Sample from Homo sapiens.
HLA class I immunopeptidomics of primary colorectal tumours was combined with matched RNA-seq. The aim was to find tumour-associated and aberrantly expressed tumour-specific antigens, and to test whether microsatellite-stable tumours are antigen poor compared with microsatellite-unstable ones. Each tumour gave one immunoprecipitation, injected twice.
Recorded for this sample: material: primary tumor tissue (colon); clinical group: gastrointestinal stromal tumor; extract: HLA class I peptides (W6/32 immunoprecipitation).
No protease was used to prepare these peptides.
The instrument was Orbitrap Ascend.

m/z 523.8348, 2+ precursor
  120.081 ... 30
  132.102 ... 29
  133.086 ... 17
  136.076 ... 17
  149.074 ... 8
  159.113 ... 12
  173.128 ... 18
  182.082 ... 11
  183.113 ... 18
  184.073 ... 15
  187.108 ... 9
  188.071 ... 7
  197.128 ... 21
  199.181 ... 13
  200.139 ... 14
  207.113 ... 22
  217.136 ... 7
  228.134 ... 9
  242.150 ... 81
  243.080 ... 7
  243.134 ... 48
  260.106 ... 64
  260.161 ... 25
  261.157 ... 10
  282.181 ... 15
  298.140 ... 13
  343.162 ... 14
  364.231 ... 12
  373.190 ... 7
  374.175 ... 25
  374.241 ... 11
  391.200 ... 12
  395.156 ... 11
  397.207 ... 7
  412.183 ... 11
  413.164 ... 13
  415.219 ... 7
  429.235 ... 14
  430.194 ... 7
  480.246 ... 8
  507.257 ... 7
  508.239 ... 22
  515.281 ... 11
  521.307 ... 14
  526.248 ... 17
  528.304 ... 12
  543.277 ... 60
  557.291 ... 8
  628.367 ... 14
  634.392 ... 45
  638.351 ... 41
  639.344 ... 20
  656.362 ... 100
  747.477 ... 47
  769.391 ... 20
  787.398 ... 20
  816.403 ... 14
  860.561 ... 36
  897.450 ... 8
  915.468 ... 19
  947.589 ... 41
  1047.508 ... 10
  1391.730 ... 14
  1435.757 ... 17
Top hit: VSIILFLNK [more likely than not, 75%] / SVLILFNKI [less likely, 20%]
Observed mass: 1045.655 Da
Marked peaks, taking the likeliest candidate: immonium F at 120.081, a2 at 159.113, b2 at 187.108, y2 at 261.157, b3-H2O at 282.181, y3 at 374.241, y4 at 521.307, y5 at 634.392, y6 at 747.477, y7 at 860.561, y8 at 947.589